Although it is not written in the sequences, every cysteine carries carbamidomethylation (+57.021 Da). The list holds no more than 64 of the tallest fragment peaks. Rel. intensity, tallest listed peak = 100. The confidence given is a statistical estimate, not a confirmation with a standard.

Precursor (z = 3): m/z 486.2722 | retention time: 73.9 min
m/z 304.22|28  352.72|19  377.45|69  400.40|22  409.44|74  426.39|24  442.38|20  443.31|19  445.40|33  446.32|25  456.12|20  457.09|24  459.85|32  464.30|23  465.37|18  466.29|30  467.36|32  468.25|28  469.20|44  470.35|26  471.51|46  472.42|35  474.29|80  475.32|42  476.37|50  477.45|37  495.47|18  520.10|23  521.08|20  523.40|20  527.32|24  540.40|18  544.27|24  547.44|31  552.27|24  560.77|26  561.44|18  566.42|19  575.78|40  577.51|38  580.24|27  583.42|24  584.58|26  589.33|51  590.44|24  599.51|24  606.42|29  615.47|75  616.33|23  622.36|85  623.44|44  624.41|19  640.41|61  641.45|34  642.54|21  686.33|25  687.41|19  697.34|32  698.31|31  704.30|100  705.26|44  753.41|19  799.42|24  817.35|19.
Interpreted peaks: 304.22 is y2, 352.72 is y6++, 377.45 is b7++, 409.44 is y7++, 474.29 is y4, 527.32 is b5, 577.51 is b11++, 589.33 is y5, 590.44 is y5 isotope, 615.47 is y11++, 640.41 is b6, 704.30 is y6, 705.26 is y6 isotope, 753.41 is b7, 817.35 is y7
Best candidate: NIVVTILDDGIER (confidence 0.99)
Mods: none
Chemical formula: C63H109N17O22
Mass error: +1.0 ppm
Intensity explained: 34%
Cleavages seen: 7 of 12
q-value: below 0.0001
Protein match: Proprotein convertase subtilisin/kexin type 5 (Pcsk5, Q04592)
Protein's organism: Mus musculus
Observed mass: 1455.795 Da
Order not shown by the fragments: N1-I2, V3-T5, G10-I11, E12-R13

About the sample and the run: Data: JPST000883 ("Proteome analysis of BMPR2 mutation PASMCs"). The sample derives from Mus musculus. Sample conditions: material: pulmonary artery smooth muscle cells; genotype: BMPR2 mutant, PERK conditional knockout; treatment: hypoxia. Protease: trypsin. Instrument: Orbitrap Fusion ETD. The fragment scans are low resolution (about ±0.5 m/z).